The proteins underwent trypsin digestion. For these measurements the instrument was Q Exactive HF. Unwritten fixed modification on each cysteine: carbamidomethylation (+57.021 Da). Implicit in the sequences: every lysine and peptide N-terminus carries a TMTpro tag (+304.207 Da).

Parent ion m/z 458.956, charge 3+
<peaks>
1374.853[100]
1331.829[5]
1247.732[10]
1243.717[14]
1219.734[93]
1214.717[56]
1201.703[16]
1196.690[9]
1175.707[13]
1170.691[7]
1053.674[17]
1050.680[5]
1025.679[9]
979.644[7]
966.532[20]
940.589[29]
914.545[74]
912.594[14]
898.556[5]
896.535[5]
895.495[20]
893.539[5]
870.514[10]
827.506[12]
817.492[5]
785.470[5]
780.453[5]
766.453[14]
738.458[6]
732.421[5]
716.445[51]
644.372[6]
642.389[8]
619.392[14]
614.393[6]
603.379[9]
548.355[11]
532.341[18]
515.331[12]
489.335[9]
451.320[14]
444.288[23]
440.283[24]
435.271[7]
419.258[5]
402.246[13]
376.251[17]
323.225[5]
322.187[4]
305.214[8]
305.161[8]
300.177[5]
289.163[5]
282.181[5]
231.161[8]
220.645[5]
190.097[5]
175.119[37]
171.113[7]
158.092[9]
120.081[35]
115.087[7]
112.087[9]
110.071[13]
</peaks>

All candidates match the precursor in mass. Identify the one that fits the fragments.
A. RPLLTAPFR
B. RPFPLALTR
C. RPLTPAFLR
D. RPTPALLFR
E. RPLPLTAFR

Option D. Matched ions (b and y): 6 for A, 4 for B, 6 for C, 12 for D and 6 for E.

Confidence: confident, 99%
Fragment assignments:
m/z 175.119: y1
m/z 322.187: y2
m/z 435.271: y3
m/z 548.355: y4
m/z 619.392: y5
m/z 716.445: y6
m/z 817.492: y7
m/z 914.545: y8
m/z 231.161: b1²⁺
m/z 827.506: b5
m/z 940.589: b6
m/z 1053.674: b7
m/z 158.092: y1-NH3
m/z 305.161: y2-NH3
m/z 896.535: y8-H2O
m/z 642.389: b3-NH3
m/z 738.458: b4-H2O
m/z 912.594: a6
m/z 1025.679: a7
m/z 1374.853: prec
m/z 282.181: internal-PAL
m/z 112.087: R-NH3 immonium
m/z 120.081: F immonium
m/z 305.214: whole tag